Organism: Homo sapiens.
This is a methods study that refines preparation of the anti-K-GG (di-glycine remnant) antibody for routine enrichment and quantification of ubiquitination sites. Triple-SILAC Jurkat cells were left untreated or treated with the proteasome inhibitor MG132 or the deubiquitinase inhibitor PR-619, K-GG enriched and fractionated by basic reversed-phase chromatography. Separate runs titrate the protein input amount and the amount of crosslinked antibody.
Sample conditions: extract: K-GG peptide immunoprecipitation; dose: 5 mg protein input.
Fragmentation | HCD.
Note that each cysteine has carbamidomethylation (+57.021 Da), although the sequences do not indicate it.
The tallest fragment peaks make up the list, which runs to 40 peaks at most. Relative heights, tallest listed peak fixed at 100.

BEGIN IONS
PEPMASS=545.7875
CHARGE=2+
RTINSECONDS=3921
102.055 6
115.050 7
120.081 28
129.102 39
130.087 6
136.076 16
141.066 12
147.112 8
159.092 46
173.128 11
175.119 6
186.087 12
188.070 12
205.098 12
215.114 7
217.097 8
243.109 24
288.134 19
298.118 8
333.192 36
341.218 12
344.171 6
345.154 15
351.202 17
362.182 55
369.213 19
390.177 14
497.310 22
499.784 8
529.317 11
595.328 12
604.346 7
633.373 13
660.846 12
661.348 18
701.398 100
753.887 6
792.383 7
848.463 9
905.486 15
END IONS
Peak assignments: y1 +W at 205.098 | y2 +K at 333.192 | y5 +TGL at 604.346 | y6 +P at 701.398 | y6(2+) at 351.202 | y7 +F at 848.463 | y8 +G at 905.486 | b2 +GG at 115.050 | b3 +A at 186.087 | b4 +G at 243.109 | b5 +F at 390.177 | a4 at 215.114 | a5 at 362.182 | internal-PTGL at 369.213 | internal-PTGLK at 497.310 | immonium F at 120.081 | immonium W at 159.092
Ranked matches:
1. GGAGFPTGLKW, probability 99%
Chemical formula: C52H75N13O13 | Monoisotopic mass: 1089.5607 Da | Error: -0.3 ppm | Explained intensity: 61% | Bonds covered: 7 of 10 | From protein: NADH dehydrogenase [ubiquinone] flavoprotein 1, mitochondrial (NDUFV1, P49821) | Species: Homo sapiens | Measured neutral mass: 1089.560 Da | Residues the ladder does not order: T7-L9